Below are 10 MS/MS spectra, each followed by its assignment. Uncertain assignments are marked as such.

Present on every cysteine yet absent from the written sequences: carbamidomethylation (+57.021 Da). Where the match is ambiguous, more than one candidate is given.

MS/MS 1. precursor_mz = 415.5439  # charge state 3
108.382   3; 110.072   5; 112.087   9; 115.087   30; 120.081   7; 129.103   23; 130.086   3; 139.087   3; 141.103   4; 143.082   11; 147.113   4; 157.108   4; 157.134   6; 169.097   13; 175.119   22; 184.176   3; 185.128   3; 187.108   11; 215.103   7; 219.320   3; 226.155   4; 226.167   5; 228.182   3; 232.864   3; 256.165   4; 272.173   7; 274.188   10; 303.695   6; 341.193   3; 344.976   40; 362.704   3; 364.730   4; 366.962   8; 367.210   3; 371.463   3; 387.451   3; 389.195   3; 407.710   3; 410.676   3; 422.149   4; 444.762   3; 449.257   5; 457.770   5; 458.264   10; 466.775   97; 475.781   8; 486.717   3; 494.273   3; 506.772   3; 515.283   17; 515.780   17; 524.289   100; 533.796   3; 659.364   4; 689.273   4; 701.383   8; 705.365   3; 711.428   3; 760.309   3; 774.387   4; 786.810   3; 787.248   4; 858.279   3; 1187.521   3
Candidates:
1. VDGFTRKS[+79.9663]VR 0.65
2. VDGFT[+79.9663]RKSVR 0.30
These differ only in where the modification sits.
Explained peaks, taking the likeliest candidate: 112.087 [imm(R-NH3)], 120.081 [imm(F)], 157.108 [y1-H2O], 175.119 [y1], 187.108 [a2], 215.103 [b2], 274.188 [y2], 364.730 [y6-H3PO4++], 466.775 [y8-H3PO4++], 506.772 [y8-H2O++], 515.780 [y8++], 524.289 [y9-H3PO4++]

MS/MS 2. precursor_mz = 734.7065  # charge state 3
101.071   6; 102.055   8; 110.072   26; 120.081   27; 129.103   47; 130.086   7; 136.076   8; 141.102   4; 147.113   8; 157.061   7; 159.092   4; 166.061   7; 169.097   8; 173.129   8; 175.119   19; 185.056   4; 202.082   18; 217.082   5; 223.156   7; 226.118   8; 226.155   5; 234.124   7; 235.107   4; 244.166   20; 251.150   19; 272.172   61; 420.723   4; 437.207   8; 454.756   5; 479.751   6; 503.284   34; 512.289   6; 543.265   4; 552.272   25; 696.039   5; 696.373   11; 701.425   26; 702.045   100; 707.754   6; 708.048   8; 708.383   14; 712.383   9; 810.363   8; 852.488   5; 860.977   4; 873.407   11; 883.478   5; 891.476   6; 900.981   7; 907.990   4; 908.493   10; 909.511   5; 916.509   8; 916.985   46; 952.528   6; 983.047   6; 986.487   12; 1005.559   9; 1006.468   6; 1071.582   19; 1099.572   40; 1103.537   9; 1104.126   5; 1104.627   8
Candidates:
1. SNAESLDRLLPPVGTGRS[+79.9663]PR 0.95
Mods: phosphorylation on S18 | Elemental formula: C89H153N30O33P | Bond coverage: 8 of 19
Explained peaks: 102.055 [imm(E)], 175.119 [y1], 185.056 [b2-NH3], 202.082 [b2], 217.082 [int ES], 272.172 [y2], 437.207 [b8++], 454.756 [y9-H3PO4++], 503.284 [y10-H3PO4++], 543.265 [y10-H2O++], 552.272 [y10++], 702.045 [prec-H3PO4+++], 712.383 [y7-H3PO4], 810.363 [y7], 873.407 [b8], 900.981 [y16++], 916.509 [y17-H3PO4++], 916.985 [b18-H3PO4++], 986.487 [b9], 1005.559 [y10-H3PO4], 1071.582 [a10], 1099.572 [b10], 1103.537 [y10]

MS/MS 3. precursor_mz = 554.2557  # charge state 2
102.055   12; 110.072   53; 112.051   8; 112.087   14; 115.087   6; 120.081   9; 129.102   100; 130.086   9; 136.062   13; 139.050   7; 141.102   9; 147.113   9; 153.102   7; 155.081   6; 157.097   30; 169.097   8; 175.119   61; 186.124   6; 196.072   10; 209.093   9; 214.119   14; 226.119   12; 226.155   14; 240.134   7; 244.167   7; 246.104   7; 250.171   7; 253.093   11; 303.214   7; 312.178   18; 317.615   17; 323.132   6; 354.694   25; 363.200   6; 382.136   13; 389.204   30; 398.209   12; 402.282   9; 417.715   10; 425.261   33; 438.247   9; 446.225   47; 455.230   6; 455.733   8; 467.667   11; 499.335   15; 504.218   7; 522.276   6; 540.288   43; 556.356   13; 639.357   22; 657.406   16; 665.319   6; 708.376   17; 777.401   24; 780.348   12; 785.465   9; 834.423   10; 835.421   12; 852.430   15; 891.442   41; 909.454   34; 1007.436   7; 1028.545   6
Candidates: unassigned

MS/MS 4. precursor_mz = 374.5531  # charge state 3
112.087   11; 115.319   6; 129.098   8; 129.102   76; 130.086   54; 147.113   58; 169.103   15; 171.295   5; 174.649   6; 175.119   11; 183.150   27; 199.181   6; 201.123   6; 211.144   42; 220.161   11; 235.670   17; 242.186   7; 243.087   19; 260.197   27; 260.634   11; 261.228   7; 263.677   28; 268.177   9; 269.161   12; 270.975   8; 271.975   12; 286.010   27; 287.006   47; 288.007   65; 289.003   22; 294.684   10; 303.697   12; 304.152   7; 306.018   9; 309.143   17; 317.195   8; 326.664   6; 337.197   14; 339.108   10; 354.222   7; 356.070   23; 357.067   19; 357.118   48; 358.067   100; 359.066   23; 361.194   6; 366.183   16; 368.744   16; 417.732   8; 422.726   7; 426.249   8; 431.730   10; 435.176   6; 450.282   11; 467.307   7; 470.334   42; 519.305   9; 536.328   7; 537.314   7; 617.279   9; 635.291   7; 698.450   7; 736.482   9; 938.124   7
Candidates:
1. KRSLS[+79.9663]PLIK 0.60
2. KRS[+79.9663]LSPLIK 0.25
These differ only in where the modification sits.
Explained peaks, taking the likeliest candidate: 112.087 [imm(R-NH3)], 129.102 [y1-H2O], 130.086 [y1-NH3], 147.113 [y1], 235.670 [y4++], 242.186 [y2-H2O], 260.197 [y2], 268.177 [b2-NH3], 326.664 [b5++], 354.222 [b3-H2O], 366.183 [b6-H2O++], 422.726 [b7-H2O++], 431.730 [b7++], 467.307 [b4-H2O], 470.334 [y4], 635.291 [b5-NH3]

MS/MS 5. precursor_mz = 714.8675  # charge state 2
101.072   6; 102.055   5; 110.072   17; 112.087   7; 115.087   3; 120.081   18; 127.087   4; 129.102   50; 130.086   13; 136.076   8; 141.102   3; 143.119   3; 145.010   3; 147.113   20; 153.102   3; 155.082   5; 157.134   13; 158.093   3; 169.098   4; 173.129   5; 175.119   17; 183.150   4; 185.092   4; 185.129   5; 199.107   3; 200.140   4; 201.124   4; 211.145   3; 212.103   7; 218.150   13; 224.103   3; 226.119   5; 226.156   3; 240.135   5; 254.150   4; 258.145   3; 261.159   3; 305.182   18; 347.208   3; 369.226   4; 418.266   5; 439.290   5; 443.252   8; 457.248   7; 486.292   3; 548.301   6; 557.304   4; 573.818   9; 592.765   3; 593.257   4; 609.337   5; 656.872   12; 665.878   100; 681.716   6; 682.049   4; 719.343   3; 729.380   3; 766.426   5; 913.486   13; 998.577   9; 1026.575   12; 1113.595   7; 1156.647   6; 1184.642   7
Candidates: no confident match

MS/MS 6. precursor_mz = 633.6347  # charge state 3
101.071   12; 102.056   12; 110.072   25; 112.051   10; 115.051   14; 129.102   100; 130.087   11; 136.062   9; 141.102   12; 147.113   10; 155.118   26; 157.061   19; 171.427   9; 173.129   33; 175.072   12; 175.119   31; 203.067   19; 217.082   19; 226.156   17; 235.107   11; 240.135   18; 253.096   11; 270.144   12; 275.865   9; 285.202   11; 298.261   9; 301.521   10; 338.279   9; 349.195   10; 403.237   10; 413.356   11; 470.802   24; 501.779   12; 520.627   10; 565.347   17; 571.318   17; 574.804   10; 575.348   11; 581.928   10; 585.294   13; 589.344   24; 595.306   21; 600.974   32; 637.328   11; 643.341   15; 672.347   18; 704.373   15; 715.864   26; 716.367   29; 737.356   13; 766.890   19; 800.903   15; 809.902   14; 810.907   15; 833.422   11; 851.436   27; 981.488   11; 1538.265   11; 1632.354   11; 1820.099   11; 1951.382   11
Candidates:
1. SIS[+79.9663]TSGPLDKEDTGRQK 0.45
2. S[+79.9663]ISTSGPLDKEDTGRQK 0.40
3. SIST[+79.9663]SGPLDKEDTGRQK 0.10
These differ only in where the modification sits.
Explained peaks, taking the likeliest candidate: 101.071 [imm(Q)], 102.056 [imm(E)], 129.102 [y1-H2O], 130.087 [y1-NH3], 147.113 [y1], 173.129 [a2], 270.144 [b3-H3PO4], 571.318 [y5-H2O], 589.344 [y5], 595.306 [y10++], 600.974 [prec-H3PO4+++], 672.347 [y12++], 704.373 [y6], 715.864 [y13++], 716.367 [y13++ isotope], 800.903 [y15-H3PO4++], 833.422 [y7]

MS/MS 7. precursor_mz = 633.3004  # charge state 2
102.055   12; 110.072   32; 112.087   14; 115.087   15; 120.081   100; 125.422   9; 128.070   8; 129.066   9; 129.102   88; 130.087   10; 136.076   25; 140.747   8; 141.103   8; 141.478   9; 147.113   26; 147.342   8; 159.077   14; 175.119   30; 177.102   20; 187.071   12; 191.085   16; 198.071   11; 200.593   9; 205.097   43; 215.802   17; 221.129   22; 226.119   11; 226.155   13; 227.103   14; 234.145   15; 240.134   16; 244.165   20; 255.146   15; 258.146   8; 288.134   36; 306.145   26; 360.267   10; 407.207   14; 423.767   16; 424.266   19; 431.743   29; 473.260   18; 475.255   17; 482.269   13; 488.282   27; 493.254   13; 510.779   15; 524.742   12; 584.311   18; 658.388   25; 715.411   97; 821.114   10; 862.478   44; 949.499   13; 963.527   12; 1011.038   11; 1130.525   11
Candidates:
1. FGTFGGLGS[+79.9663]KSK 0.95
Mods: phosphorylation on S9 | Elemental formula: C54H85N14O19P | Bond coverage: 4 of 11
Explained peaks: 120.081 [imm(F)], 129.102 [y1-H2O], 130.087 [y1-NH3], 147.113 [y1], 159.077 [int GT], 177.102 [a2], 205.097 [b2], 234.145 [y2], 288.134 [b3-H2O], 306.145 [b3], 431.743 [y9-H3PO4++], 482.269 [y10-H3PO4++], 488.282 [y5-H3PO4], 510.779 [y11-H3PO4++], 584.311 [prec-H3PO4++], 658.388 [y7-H3PO4], 715.411 [y8-H3PO4], 862.478 [y9-H3PO4], 963.527 [y10-H3PO4]

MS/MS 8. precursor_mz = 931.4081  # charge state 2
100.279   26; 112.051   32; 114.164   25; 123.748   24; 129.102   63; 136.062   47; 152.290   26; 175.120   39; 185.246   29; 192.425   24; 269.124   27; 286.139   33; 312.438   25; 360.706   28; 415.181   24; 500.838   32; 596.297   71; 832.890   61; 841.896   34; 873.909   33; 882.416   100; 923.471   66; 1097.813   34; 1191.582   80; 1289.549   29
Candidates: none found

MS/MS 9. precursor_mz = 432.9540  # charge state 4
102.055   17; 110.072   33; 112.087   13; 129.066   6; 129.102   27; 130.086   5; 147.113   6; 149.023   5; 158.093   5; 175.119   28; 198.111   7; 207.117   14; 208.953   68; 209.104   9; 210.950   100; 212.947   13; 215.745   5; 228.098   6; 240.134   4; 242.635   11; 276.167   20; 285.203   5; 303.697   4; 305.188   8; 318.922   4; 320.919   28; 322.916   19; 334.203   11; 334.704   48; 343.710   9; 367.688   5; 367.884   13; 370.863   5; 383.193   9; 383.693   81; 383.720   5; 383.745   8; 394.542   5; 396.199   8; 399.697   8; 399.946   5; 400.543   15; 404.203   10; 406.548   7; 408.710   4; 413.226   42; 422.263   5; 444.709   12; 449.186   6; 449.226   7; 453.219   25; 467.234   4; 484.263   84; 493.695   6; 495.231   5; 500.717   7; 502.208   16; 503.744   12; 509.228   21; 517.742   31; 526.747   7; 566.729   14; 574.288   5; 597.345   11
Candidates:
1. KRHQS[+79.9663]DGNEIAHTR 0.99
Mods: phosphorylation on S5 | Elemental formula: C66H110N27O26P | Bond coverage: 9 of 13
Explained peaks: 102.055 [imm(E)], 110.072 [imm(H)], 112.087 [imm(R-NH3)], 158.093 [y1-NH3], 175.119 [y1], 198.111 [y3-H2O++], 207.117 [y3++], 242.635 [y4++], 276.167 [y2], 285.203 [b2], 367.688 [b6-H3PO4++], 396.199 [y3-NH3], 413.226 [y3], 422.263 [b3], 449.226 [y8++], 453.219 [b8-H3PO4++], 467.234 [y4-NH3], 484.263 [y4], 493.695 [b8-NH3++], 502.208 [b8++], 517.742 [b9-H3PO4++], 566.729 [b9++], 574.288 [b10-H3PO4++], 597.345 [y5]

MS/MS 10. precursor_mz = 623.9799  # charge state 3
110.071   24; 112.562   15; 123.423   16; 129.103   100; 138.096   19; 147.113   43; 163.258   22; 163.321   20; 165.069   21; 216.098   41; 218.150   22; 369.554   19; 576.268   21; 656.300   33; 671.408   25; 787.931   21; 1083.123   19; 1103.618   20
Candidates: no reliable match

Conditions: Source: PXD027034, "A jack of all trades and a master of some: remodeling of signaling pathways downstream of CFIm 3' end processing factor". Sample: Homo sapiens. Spectra were acquired on Q Exactive HF.